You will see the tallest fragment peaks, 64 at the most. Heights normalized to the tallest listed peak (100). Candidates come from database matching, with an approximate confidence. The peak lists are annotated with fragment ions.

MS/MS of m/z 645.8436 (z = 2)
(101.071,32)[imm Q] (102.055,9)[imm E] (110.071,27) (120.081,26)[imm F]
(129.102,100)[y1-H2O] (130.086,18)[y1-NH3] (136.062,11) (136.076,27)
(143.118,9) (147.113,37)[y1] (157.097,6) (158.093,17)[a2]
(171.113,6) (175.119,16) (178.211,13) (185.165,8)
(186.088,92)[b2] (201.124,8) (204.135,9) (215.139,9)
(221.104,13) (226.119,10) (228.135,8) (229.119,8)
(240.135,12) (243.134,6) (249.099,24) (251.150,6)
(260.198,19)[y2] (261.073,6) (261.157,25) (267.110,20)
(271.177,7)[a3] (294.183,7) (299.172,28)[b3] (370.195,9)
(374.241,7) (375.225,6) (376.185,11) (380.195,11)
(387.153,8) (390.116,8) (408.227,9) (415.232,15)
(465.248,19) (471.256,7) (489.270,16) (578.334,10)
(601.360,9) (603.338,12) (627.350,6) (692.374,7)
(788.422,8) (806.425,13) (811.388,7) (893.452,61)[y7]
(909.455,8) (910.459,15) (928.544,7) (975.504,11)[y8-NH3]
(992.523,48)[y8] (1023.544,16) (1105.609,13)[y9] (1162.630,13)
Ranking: {"GQIVN[Deamidated]FEEILK": "90%"}
Calculated monoisotopic mass: 1289.6867 Da | Precursor mass error: -10.9 ppm | Matched intensity: 48% | Bond coverage: 5 of 10 | Order taken from the database: G1-Q2, N5-I9

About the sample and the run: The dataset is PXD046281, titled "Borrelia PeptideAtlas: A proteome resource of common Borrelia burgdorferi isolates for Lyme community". Species of origin: Borreliella burgdorferi. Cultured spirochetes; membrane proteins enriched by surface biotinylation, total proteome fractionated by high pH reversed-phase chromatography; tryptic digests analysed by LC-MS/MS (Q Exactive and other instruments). The sample: run type: fraction series; strain: B31-5A4; extract: total proteome, high pH reversed-phase fractionation; fraction: fraction 5.